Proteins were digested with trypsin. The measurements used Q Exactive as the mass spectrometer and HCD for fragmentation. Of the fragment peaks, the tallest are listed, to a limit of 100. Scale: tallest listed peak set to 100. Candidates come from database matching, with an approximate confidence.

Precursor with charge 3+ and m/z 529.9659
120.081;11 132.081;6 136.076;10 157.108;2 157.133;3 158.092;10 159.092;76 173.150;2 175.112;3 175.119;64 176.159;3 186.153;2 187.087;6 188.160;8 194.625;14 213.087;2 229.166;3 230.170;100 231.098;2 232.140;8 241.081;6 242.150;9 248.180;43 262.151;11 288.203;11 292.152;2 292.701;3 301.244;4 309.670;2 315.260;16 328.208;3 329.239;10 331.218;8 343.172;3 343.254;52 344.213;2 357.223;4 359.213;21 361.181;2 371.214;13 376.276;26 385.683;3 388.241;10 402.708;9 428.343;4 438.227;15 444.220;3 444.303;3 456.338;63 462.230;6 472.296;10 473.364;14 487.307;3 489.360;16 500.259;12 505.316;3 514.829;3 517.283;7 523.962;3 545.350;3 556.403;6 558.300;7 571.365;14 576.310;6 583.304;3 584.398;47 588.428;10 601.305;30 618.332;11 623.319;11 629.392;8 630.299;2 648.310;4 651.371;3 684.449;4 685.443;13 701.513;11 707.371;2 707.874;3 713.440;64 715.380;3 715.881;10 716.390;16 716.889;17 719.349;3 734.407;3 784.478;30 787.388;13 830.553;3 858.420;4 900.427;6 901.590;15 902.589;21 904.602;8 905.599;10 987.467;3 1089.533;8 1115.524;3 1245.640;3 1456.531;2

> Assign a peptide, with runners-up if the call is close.
[TMT6plex]-ILQEAWTEGRR
Reliability: very high, 99%

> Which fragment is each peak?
[(175.119, "y1+"), (331.218, "y2+"), (388.241, "y3+"), (194.625, "y3++"), (517.283, "y4+"), (618.332, "y5+"), (309.670, "y5++"), (402.708, "y6++"), (438.227, "y7++"), (1245.640, "y10+"), (623.319, "y10++"), (343.254, "b1+"), (456.338, "b2+"), (584.398, "b3+"), (713.440, "b4+"), (784.478, "b5+"), (157.108, "y1-H2O+"), (158.092, "y1-NH3+"), (371.214, "y3-NH3+"), (500.259, "y4-NH3+"), (601.305, "y5-NH3+"), (787.388, "y6-NH3+"), (858.420, "y7-NH3+"), (987.467, "y8-NH3+"), (1115.524, "y9-NH3+"), (315.260, "a1+"), (428.343, "a2+"), (556.403, "a3+"), (685.443, "a4+"), (523.962, "parent-H2O+++"), (213.087, "int. TE-H2O"), (231.098, "int. TE"), (242.150, "int. LQ"), (343.172, "int. EGR"), (444.220, "int. TEGR"), (159.092, "imm. W"), (230.170, "cleaved tag")]

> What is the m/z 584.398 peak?
At m/z 584.398 the ion is b3+, which denotes the first 3 residues (ILQ), charge 1+.